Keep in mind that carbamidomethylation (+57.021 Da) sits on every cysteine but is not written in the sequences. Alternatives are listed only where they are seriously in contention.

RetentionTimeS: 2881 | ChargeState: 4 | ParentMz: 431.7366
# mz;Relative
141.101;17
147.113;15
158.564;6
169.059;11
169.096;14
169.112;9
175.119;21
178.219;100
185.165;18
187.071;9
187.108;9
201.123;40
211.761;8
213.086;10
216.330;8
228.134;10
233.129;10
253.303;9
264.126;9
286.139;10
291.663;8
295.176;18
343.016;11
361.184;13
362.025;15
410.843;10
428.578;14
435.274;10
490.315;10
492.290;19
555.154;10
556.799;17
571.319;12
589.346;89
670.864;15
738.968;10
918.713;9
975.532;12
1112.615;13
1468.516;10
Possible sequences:
1. VEGVVQHGSK[GG]PGLFR (0.99)
Modifications: a diglycine remnant of ubiquitin on K10
Molecular formula: C76H122N24O22
Monoisotopic mass: 1722.9166 Da
Precursor mass error: +0.4 ppm
Backbone bonds with an ion: 7 of 14
From protein: Integrator complex subunit 7 (INTS7, Q9NVH2)
Protein positions: 831-845
Species: Homo sapiens
Observed mass: 1722.917 Da
Order not shown by the fragments: V1-G3, V4-Q6, G8-K10, L13-F14
Fragment assignments:
m/z 175.119: y1
m/z 435.274: y3
m/z 492.290: y4
m/z 589.346: y5
m/z 295.176: y5²⁺
m/z 975.532: y8
m/z 1112.615: y9
m/z 556.799: y9²⁺
m/z 286.139: b3
m/z 201.123: a2

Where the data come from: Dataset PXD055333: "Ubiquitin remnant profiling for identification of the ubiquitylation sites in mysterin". The analysed material came from Homo sapiens. Sample details: strain: HEK293T; material: cells; genotype: mysterin RING finger mutant (H4014N) overexpression; extract: K-ε-GG ubiquitin remnant peptide enrichment. Cleaved with trypsin. Instrument: Orbitrap Fusion Lumos, HCD.